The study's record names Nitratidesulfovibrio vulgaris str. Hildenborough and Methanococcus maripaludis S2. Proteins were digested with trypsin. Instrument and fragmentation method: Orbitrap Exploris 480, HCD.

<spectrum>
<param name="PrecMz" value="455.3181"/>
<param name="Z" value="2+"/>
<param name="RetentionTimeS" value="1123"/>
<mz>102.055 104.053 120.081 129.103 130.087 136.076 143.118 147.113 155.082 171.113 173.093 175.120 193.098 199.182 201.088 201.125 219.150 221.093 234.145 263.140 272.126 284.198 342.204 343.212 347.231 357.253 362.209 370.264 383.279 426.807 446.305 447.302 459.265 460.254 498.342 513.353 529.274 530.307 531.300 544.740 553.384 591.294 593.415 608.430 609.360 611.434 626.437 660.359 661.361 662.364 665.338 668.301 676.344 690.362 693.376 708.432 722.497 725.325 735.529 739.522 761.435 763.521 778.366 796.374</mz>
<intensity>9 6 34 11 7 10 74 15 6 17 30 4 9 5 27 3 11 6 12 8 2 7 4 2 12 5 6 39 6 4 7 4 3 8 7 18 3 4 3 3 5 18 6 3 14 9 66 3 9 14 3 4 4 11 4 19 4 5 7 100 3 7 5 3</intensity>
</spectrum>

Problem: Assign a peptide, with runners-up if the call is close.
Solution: GIIIRPLK, probability 99%

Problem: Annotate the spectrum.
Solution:
y1-H2O: 129.103
y1-NH3: 130.087
a2: 143.118
y1: 147.113
b2: 171.113
b3: 284.198
y3: 357.253
y6²⁺: 370.264
int(IIR): 383.279
y7²⁺: 426.807
y4: 513.353
b5: 553.384
y5: 626.437
y6-NH3: 722.497
a7: 735.529
y6: 739.522
b7: 763.521

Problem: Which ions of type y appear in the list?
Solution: y1, y3, y4, y5, y6 and y7.